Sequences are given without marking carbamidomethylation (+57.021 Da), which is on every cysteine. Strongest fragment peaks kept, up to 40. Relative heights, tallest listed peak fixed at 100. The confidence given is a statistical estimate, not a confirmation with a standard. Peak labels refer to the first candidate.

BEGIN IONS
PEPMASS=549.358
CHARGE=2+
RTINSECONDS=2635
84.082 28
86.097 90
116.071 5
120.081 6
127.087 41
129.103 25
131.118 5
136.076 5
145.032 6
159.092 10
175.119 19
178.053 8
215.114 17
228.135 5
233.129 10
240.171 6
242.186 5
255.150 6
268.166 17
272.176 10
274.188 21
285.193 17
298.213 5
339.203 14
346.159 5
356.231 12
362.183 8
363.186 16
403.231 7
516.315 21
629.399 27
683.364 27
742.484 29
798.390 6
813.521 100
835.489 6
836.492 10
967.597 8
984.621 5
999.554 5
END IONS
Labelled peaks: y(1) = 175.12 | y(2) = 274.19 | y(3) = 403.23 | y(4) = 516.32 | y(5) = 629.40 | y(6) = 742.48 | y(7) = 813.52 | y(8) = 984.62 | b(2) = 285.19 | b(3) = 356.23 | y(8)-NH3 = 967.60 | b(2)-NH3 = 268.17 | b(3)-NH3 = 339.20 | internal ALL = 298.21 | L/I immonium = 86.10
Suggested sequence: IK[Carbamyl]ALLLEVR (0.90)
PTMs: carbamylation on K2 | Matched intensity: 58% | Cleavages seen: 8 of 8 | Source protein: Transcription termination/antitermination protein NusA (nusA, A0A0S4KVX4) | Stretches of unproven order: none

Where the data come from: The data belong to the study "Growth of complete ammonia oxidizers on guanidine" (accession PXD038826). The sample analysed here came from Candidatus Nitrospira inopinata. Protease used: trypsin. Tandem mass spectra were obtained on Q Exactive HF by means of HCD fragmentation.